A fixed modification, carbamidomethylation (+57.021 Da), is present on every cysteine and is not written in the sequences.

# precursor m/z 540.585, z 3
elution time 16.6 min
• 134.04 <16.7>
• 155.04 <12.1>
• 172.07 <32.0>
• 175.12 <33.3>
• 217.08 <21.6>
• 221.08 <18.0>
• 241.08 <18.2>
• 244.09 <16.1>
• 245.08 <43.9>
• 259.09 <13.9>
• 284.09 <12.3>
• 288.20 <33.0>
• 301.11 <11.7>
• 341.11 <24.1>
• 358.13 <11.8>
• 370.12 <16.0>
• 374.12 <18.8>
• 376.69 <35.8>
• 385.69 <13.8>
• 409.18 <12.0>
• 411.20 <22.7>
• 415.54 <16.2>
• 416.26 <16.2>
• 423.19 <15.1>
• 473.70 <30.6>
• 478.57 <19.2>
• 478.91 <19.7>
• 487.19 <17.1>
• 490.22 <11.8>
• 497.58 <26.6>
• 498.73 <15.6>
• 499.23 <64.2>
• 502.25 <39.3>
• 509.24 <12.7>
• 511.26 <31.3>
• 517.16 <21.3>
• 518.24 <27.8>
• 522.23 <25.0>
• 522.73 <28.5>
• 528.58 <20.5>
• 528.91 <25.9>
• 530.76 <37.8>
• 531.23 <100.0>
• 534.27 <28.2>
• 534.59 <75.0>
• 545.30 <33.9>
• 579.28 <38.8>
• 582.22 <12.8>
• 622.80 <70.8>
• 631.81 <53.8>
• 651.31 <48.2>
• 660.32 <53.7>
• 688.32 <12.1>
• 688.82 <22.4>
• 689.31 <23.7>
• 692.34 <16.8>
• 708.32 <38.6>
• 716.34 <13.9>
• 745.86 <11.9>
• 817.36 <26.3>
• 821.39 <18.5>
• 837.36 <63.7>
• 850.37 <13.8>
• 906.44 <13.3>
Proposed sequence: GNEGPSGPPGPAGSPGER (0.90)
Formula: C66H102N22O26
Explained intensity: 32%
Precursor neutral mass: 1618.733 Da
Assigned peaks: {"155.04": "b2-NH3", "172.07": "b2", "175.12": "y1", "284.09": "b3-NH3", "301.11": "b3", "341.11": "b4-NH3", "358.13": "b4", "376.69": "y8-H2O++", "385.69": "y8++", "502.25": "y11-H2O++", "511.26": "y11++", "530.76": "y12-H2O++", "582.22": "b7-NH3", "622.80": "y14-H2O++", "631.81": "y14++", "651.31": "y15-H2O++", "660.32": "y15++", "850.37": "b10", "906.44": "y10-H2O"}

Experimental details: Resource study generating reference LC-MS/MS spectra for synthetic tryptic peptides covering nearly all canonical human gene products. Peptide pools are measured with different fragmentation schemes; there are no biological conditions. Recorded for this sample: run type: standard. Which fragmentation method? HCD. Sample: chemically synthesised peptides.